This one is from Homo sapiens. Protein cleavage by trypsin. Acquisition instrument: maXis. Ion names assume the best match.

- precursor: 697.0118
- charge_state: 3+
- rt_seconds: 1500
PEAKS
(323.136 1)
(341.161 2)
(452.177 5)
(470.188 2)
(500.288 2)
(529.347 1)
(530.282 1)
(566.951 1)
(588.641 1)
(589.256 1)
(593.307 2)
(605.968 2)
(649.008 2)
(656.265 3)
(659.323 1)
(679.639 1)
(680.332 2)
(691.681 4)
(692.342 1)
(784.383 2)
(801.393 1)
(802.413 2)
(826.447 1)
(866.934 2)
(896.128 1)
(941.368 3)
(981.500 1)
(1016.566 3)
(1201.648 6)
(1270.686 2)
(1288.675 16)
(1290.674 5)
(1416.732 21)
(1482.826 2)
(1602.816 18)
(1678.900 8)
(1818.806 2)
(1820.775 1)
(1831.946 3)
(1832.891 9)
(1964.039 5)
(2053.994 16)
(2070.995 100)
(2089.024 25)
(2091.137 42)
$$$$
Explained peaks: y5+ at 529.347 | y8+ at 1016.566 | y10+ at 1201.648 | y11+ at 1288.675 | y12+ at 1416.732 | y13+ at 1602.816 | y15+ at 1832.891 | b4-NH3+ at 470.188 | b5-NH3+ at 656.265 | precursor+ at 2089.024
Match: QQTEWQSGQRW(+15.99)ELALGR (confidence 35%)
Measured neutral mass: 2088.014 Da